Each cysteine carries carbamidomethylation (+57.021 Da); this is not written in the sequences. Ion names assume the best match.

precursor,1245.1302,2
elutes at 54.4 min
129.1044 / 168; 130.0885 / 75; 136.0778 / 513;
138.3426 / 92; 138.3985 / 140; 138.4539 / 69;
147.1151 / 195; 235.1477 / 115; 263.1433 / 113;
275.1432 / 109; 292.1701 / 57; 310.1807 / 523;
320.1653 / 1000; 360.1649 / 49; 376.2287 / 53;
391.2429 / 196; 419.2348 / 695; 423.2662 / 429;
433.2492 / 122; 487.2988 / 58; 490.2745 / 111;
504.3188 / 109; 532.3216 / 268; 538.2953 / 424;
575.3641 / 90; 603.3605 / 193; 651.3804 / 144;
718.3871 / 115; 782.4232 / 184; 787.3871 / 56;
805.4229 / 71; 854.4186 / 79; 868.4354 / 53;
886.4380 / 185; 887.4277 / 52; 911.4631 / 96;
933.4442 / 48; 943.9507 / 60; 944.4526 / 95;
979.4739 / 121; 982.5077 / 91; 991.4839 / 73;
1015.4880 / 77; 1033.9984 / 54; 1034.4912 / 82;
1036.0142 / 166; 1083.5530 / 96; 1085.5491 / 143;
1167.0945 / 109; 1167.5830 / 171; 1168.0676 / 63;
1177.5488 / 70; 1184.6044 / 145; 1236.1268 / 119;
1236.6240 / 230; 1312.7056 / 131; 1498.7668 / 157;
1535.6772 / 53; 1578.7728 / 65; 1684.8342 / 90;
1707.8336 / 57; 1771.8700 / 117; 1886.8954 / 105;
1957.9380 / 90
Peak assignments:
147.1151 → y1
310.1807 → y2
423.2662 → y3
538.2953 → y4
651.3804 → y5
782.4232 → y6
911.4631 → y7
982.5077 → y8
1083.5530 → y9
1184.6044 → y10
1312.7056 → y11
1498.7668 → y13
1684.8342 → y15
1771.8700 → y16
886.4380 → y16^2+
1886.8954 → y17
943.9507 → y17^2+
1957.9380 → y18
979.4739 → y18^2+
1036.0142 → y19^2+
1085.5491 → y20^2+
320.1653 → b3
419.2348 → b4
532.3216 → b5
603.3605 → b6
718.3871 → b7
805.4229 → b8
991.4839 → b10
1177.5488 → b12
1707.8336 → b17
854.4186 → b17^2+
1033.9984 → b20^2+
130.0885 → y1-NH3
1167.5830 → y10-NH3
129.1044 → a2
292.1701 → a3
391.2429 → a4
575.3641 → a6
1236.1268 → parent-H2O^2+
1236.6240 → parent-NH3^2+
235.1477 → internal-VY-CO
263.1433 → internal-VY
360.1649 → internal-MID
376.2287 → internal-YVL
136.0778 → immonium Y
944.4526 → y17^2+ isotope
1034.4912 → b20^2+ isotope
Candidates, best first:
* GVYVLADSGEGEKTTAEMIDLYK: 0.99
Modified residues: none
Theoretical neutral mass: 2488.2043 Da
Mass error: +16.7 ppm
Bonds covered: 18 of 22
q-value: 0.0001
Measured neutral mass: 2488.246 Da

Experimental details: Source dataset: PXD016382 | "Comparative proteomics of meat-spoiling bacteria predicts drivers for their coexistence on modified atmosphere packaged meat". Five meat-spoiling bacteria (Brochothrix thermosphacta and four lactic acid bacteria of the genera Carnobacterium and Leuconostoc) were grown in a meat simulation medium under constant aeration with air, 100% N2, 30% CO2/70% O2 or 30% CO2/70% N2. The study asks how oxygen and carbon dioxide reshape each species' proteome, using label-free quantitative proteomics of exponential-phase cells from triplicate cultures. Recorded for this sample: material: bacterial cells; medium: meat simulation medium; time: exponential growth phase. Proteolysis: trypsin. Fragmentation by HCD; spectra measured on Q Exactive HF-X.